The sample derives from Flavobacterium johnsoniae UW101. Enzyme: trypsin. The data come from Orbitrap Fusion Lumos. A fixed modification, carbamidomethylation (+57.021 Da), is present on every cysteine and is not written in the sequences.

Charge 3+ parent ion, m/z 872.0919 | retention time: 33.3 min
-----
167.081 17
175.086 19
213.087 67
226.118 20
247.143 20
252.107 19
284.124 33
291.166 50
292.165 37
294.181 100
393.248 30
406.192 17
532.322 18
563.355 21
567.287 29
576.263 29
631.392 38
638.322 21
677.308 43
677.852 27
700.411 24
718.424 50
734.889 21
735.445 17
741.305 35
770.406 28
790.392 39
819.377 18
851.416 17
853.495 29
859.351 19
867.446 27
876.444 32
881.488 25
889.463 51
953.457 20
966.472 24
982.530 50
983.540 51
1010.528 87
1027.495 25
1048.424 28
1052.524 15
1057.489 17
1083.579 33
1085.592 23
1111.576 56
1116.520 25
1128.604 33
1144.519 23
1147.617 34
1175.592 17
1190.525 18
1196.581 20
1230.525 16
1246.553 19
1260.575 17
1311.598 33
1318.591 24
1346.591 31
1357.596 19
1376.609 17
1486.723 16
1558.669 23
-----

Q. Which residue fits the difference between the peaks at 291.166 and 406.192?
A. The two peaks differ by 115.026; this matches aspartate (D), residue mass 115.027.

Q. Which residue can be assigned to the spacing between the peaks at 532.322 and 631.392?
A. Between the peaks lies a gap of 99.070, matching valine (V), for which the residue mass is 99.068.

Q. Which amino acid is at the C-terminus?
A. K, lysine.

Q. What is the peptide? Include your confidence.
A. RLYVVSYETKDGSYVITM[Oxidation]SDGSK
Est. probability: 0.99

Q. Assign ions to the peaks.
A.
291.17 y3
406.19 y4
532.32 b4
576.26 y6-CH4SO
631.39 b5
677.31 y7-CH4SO
677.85 b11^2
700.41 b6-H2O
718.42 b6
741.31 y7
790.39 y8-CH4SO
853.50 a7
881.49 b7
889.46 y9-CH4SO
953.46 y9
982.53 a8
983.54 a8 iso1
1010.53 b8
1052.52 b18-H2O^2
1083.58 a9
1111.58 b9
1116.52 y10
1196.58 y12-CH4SO
1260.58 y12
1311.60 y13-CH4SO
1357.60 y13-H2O